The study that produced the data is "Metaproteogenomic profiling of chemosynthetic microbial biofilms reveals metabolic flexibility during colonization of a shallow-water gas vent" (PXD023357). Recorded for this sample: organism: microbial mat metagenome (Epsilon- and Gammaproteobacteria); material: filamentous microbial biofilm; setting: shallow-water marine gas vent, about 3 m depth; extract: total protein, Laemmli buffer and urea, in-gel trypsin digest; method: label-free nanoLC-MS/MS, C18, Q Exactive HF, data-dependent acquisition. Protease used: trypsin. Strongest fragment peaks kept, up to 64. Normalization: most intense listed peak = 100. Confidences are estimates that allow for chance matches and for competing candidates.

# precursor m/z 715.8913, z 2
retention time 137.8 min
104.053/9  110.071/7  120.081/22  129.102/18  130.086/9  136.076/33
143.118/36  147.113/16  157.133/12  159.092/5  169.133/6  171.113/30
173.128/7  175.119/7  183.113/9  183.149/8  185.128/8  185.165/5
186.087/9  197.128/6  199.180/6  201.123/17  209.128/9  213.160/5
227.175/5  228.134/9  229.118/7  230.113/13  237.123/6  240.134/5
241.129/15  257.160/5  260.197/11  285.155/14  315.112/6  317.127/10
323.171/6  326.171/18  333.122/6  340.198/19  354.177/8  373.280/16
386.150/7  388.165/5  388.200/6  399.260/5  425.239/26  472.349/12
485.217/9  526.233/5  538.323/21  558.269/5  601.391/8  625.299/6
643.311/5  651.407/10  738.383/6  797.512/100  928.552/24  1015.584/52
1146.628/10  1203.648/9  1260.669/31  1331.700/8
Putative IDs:
* VAGGMSMPVEVILK, firm, 99%
Molecular formula: C63H111N15O18S2; Explained intensity: 70%; Bond coverage: 12 of 13; Neutral mass: 1429.768 Da
Ions assigned: 147.113 is y1, 260.197 is y2, 373.280 is y3, 472.349 is y4, 601.391 is y5, 797.512 is y7, 399.260 is y7^2, 928.552 is y8, 1015.584 is y9, 1146.628 is y10, 1203.648 is y11, 1260.669 is y12, 1331.700 is y13, 171.113 is b2, 228.134 is b3, 285.155 is b4, 129.102 is y1-18, 130.086 is y1-17, 485.217 is b6-18, 143.118 is a2, 257.160 is a4, 169.133 is int PV-28, 185.165 is int VI-28, 186.087 is int AGG, 197.128 is int PV, 199.180 is int IL-28, 201.123 is int VE-28, 213.160 is int VI, 227.175 is int IL, 229.118 is int VE, 317.127 is int AGGM, 326.171 is int PVE, 333.122 is int GGMS, 425.239 is int PVEV, 538.323 is int PVEVI, 651.407 is int PVEVIL, 104.053 is Imm-M